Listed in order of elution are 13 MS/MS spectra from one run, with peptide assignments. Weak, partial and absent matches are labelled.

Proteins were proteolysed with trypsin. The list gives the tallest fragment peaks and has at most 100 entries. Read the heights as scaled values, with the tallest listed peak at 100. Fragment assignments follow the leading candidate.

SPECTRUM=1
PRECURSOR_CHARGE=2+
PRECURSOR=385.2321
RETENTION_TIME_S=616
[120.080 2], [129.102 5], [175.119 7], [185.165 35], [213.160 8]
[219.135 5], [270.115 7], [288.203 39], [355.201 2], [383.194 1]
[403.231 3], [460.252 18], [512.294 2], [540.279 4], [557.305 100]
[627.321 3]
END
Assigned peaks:
175.119: y_1 +R
288.203: y_2 +L
403.231: y_3 +D
460.252: y_4 +G
557.305: y_5 +P
213.160: b_2 +IV
540.279: y_5-NH3
185.165: a_2
383.194: internal PGDL
Leading candidate: IVPGDLR
Posterior probability: 0.90
Calculated monoisotopic mass: 768.4494 Da; Share of listed intensity explained: 89%; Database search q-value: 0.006

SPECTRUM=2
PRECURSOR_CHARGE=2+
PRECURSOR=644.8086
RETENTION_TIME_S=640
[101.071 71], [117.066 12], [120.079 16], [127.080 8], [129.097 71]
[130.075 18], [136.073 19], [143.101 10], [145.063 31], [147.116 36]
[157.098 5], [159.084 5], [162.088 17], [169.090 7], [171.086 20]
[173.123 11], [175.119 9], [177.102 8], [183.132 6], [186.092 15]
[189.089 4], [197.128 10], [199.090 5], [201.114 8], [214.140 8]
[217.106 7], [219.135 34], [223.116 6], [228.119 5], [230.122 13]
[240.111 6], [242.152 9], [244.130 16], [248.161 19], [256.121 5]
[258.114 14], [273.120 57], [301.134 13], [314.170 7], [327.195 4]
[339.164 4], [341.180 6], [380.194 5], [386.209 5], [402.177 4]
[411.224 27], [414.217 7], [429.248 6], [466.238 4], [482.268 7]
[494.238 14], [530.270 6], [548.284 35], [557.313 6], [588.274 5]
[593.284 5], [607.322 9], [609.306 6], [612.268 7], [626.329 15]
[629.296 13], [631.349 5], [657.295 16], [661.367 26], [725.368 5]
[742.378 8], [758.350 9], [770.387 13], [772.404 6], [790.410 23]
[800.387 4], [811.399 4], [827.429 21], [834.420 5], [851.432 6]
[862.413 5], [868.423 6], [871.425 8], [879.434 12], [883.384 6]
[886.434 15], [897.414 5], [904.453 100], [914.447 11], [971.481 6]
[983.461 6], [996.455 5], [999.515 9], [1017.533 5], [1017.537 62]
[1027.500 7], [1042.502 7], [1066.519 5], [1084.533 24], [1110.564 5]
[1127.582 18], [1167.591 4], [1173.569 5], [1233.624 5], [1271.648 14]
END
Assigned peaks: none made
Leading candidate: no confident match

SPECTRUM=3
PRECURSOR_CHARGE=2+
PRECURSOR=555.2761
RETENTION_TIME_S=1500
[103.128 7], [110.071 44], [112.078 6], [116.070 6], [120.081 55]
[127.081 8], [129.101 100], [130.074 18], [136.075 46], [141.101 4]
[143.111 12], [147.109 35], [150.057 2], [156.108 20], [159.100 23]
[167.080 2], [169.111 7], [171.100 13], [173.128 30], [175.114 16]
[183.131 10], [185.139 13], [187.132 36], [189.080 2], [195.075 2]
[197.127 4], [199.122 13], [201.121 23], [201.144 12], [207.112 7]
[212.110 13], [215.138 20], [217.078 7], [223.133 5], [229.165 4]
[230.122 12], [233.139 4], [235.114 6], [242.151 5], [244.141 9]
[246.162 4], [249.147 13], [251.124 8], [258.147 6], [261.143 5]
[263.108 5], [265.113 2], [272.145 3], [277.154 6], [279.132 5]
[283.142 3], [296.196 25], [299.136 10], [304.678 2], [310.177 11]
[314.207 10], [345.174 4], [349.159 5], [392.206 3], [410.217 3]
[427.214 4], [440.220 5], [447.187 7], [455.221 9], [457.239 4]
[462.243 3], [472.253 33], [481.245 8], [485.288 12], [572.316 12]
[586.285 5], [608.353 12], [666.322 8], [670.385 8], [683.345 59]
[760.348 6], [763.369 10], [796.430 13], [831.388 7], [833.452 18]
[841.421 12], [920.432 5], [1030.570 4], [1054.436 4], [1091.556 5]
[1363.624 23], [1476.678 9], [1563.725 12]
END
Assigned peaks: none made
Leading candidate: no reliable match

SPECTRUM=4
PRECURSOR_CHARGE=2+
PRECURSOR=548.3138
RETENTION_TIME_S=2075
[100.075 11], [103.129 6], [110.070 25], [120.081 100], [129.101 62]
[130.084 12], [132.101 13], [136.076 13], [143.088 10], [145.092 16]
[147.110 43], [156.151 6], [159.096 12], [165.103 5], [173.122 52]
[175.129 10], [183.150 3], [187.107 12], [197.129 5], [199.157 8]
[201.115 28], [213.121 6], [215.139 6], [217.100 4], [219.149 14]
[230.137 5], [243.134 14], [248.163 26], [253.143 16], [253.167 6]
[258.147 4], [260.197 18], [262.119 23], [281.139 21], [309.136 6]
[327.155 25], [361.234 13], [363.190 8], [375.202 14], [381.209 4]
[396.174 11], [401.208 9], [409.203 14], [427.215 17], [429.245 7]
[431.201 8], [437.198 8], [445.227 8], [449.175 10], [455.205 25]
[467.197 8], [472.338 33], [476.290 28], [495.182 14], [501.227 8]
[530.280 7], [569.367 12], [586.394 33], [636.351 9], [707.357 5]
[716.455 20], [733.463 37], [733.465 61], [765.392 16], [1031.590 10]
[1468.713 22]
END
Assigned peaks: none made
Leading candidate: no reliable match

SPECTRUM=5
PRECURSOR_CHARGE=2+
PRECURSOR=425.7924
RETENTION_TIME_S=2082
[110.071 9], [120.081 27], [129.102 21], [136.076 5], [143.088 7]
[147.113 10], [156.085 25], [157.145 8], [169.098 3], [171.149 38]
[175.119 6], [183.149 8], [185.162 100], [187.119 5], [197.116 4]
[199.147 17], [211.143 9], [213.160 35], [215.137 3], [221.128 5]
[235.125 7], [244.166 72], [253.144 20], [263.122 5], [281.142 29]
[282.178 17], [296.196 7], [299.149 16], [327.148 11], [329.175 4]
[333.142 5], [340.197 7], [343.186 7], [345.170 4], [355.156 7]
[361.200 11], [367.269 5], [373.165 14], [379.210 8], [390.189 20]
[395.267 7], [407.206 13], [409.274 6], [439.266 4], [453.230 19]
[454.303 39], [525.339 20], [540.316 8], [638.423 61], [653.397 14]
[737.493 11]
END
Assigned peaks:
147.113: y_1 +K
244.166: y_2 +P
454.303: y_4 +PL
525.339: y_5 +A
638.423: y_6 +L
737.493: y_7 +V
213.160: b_2 +LV
129.102: y_1-H2O
169.098: internal AP
183.149: internal PL-CO
211.143: internal PL
395.267: internal LAPL
Leading candidate: LVLAPLPK
Posterior probability: 0.98
Calculated monoisotopic mass: 849.5688 Da; Share of listed intensity explained: 36%; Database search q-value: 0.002

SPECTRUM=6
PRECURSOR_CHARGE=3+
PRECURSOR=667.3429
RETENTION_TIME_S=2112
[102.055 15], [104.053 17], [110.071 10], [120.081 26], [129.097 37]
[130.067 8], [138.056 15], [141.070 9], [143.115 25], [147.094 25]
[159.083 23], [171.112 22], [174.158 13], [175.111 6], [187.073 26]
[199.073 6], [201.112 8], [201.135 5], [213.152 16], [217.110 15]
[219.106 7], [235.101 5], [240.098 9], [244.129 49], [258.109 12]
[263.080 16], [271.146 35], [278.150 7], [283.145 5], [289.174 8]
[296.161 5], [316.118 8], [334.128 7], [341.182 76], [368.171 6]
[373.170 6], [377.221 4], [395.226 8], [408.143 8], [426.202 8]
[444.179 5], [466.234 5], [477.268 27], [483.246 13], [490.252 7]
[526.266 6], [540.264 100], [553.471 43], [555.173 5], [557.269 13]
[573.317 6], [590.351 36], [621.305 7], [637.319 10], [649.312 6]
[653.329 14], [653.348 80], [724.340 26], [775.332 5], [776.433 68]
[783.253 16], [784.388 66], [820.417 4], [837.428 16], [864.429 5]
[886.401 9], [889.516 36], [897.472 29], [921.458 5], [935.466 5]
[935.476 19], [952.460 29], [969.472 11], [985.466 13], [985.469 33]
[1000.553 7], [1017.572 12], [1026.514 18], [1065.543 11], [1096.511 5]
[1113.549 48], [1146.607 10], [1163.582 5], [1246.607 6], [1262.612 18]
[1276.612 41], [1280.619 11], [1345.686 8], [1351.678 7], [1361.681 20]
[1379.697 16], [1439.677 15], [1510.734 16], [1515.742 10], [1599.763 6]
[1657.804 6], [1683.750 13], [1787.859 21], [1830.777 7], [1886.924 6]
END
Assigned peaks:
490.252: y_4
637.319: y_5 +F
724.340: y_6 +S
837.428: y_7 +I
952.460: y_8 +D
1065.543: y_9 +I
1515.742: y_13
1787.859: y_16 +NAS
1886.924: y_17 +V
864.429: b_8
935.466: b_9 +A
1163.582: b_11 +ID
244.129: y_2-H2O
373.170: y_3-H2O
820.417: y_7-NH3
1345.686: b_13-H2O
102.055: Imm-E
110.071: Imm-H
120.081: Imm-F
Leading candidate: LVNASHQNAIDISFVEDK
Posterior probability: 0.98
Calculated monoisotopic mass: 1999.0011 Da; Share of listed intensity explained: 16%; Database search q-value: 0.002
Likely interfering peptide: VAM[+15.9949]DEYYSELMLGGHNR [z=3] - b_2 171.112, y_5 540.264, y_6 653.348, y_7 784.388, y_8 897.472, y_9 1026.514, y_10 1113.549, y_11 1276.612, y_12 1439.677, y_14 1683.750, y_15 1830.777

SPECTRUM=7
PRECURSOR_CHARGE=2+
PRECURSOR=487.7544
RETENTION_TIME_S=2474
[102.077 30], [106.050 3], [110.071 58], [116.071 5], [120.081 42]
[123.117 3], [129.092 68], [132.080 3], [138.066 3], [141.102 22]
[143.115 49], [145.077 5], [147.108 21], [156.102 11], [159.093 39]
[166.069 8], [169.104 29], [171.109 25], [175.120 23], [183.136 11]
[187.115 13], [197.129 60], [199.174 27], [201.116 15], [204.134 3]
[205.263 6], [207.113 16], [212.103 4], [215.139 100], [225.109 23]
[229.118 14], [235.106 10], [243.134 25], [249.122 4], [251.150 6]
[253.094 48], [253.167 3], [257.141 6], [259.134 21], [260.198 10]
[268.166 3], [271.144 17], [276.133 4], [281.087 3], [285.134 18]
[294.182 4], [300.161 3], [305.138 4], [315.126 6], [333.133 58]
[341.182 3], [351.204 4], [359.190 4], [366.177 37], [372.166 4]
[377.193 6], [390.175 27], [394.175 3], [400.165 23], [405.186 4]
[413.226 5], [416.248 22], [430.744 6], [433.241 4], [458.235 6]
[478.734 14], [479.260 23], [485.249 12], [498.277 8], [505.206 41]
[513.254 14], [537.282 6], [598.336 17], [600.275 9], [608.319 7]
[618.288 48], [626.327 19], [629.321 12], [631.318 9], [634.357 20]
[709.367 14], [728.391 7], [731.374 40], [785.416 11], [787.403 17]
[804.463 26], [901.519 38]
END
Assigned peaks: none made
Leading candidate: no peptide assigned

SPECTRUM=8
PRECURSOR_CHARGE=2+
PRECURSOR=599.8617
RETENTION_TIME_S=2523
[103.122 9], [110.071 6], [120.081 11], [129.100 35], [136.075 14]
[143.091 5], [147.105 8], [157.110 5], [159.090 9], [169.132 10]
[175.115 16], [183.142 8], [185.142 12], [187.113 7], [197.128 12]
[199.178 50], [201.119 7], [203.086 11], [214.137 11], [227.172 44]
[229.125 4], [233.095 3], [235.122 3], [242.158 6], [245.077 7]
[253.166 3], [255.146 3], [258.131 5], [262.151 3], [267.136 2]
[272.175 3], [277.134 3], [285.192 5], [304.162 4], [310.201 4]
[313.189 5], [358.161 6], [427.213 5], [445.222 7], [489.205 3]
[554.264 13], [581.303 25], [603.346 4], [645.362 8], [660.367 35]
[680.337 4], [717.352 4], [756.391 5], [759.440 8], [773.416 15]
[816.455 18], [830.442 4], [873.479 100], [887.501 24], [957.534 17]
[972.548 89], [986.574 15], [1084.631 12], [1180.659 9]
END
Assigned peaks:
262.151: y_2 +SR
603.346: y_5 +ELV
660.367: y_6 +G
759.440: y_7 +V
816.455: y_8 +G
873.479: y_9 +G
972.548: y_10 +V
199.178: a_2
313.189: internal VGGV
Leading candidate: ILVGGVGELVSR
Posterior probability: 0.99
Calculated monoisotopic mass: 1197.7081 Da; Share of listed intensity explained: 40%; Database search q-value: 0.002

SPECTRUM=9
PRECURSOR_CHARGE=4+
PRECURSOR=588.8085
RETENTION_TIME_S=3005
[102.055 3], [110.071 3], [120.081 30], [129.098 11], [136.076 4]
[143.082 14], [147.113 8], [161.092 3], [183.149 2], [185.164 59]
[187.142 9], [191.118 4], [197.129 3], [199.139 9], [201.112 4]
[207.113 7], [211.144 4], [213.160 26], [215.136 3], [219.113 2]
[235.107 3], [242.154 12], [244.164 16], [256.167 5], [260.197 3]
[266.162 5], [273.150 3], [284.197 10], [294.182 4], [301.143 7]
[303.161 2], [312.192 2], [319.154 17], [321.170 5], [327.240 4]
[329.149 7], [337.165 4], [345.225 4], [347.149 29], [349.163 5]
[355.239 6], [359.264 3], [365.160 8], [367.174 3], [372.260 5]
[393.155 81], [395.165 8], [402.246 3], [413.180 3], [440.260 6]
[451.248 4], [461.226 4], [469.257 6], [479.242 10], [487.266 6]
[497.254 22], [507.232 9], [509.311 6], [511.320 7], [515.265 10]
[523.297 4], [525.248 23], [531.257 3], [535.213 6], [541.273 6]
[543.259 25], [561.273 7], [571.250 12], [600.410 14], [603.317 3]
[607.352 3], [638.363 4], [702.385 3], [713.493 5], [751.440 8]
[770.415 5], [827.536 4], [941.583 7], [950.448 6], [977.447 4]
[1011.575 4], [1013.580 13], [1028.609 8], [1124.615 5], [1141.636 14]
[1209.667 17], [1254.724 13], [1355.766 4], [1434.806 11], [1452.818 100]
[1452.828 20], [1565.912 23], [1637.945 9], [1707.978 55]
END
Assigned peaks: none made
Leading candidate: unidentified

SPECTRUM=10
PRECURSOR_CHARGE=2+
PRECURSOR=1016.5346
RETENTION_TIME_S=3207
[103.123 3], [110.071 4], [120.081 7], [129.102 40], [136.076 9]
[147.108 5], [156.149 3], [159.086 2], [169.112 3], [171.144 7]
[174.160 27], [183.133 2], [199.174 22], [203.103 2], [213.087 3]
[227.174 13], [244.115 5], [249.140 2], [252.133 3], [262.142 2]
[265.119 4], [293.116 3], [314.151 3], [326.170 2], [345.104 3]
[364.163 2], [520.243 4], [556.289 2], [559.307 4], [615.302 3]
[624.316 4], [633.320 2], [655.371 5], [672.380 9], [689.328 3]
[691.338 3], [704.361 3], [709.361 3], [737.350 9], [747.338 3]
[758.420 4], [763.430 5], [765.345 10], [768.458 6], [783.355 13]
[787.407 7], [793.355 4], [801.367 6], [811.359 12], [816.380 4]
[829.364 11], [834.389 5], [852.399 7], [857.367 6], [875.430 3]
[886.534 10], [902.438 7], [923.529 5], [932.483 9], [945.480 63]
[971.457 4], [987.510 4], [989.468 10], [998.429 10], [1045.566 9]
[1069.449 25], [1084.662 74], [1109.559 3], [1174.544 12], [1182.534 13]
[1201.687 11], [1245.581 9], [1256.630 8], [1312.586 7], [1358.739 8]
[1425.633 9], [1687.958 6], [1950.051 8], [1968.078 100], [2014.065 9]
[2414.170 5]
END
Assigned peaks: none made
Leading candidate: unidentified

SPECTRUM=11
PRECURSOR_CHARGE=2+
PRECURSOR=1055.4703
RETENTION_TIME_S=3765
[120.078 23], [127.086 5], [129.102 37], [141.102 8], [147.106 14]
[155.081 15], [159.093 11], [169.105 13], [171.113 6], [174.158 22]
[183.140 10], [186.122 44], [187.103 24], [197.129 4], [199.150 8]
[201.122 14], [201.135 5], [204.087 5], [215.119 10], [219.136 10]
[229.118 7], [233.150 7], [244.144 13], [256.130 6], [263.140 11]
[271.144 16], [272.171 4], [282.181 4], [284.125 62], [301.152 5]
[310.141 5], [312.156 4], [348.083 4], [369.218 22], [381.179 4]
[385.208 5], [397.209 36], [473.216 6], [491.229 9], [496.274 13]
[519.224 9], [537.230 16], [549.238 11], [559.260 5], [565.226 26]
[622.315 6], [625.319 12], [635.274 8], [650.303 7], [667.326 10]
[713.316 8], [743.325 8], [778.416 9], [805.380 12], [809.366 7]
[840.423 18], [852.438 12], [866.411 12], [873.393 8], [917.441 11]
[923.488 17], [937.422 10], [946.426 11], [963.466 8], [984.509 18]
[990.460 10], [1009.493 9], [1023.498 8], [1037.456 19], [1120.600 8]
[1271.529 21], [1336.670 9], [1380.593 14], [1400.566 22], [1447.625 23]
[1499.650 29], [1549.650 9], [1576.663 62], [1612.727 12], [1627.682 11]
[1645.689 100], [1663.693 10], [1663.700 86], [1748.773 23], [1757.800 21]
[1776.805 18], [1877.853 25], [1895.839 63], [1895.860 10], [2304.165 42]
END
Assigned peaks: none made
Leading candidate: no confident match

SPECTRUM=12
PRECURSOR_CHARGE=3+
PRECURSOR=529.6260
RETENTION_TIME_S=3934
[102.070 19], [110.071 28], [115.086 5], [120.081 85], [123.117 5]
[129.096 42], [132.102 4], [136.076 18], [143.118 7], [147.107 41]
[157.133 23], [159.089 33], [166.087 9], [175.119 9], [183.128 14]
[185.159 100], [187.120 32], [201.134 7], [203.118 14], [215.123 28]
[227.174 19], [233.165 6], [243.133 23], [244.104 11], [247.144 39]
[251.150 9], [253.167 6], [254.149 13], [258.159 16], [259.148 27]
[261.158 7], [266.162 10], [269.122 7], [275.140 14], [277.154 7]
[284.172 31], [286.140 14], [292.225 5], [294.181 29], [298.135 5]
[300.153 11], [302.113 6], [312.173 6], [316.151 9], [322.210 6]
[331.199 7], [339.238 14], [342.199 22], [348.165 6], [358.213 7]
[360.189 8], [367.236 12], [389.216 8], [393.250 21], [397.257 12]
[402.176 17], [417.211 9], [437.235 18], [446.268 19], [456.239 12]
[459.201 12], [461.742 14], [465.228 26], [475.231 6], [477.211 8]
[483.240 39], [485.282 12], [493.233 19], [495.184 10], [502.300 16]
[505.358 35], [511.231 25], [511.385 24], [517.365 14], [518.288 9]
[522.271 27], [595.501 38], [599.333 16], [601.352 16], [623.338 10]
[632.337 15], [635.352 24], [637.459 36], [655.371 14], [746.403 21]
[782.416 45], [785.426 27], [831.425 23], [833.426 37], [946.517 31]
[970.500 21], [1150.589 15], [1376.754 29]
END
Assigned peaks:
284.172: y_2 +HK
397.257: y_3 +I
599.333: y_5 +AM
746.403: y_6 +F
833.426: y_7 +S
946.517: y_8 +L
300.153: b_3 +IAD
266.162: y_2-H2O
635.352: y_11-H2O^2
623.338: b_6-H2O
157.133: a_2
110.071: Imm-H
120.081: Imm-F
Leading candidate: IADVLELSFAMIHK
Posterior probability: 0.90
Calculated monoisotopic mass: 1585.8538 Da; Share of listed intensity explained: 19%; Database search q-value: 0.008

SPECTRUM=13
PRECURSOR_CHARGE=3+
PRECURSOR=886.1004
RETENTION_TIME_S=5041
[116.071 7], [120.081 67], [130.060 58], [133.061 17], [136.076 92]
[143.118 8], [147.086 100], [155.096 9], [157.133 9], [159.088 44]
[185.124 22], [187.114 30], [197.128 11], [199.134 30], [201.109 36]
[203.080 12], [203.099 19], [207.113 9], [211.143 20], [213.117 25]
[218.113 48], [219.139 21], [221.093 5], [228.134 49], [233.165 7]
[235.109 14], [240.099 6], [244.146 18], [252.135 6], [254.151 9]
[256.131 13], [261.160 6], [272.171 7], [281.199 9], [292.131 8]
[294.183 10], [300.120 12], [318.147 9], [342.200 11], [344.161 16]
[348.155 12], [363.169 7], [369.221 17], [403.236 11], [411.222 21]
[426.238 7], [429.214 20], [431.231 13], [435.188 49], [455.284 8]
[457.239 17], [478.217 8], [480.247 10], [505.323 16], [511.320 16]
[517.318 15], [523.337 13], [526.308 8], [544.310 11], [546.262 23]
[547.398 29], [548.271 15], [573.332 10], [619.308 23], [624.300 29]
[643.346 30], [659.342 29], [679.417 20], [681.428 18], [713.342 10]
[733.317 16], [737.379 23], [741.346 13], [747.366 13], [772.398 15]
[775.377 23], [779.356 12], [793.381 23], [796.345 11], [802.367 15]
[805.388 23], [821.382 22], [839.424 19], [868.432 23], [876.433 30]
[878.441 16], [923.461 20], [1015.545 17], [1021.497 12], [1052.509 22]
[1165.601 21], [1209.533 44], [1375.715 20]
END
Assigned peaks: none made
Leading candidate: not identified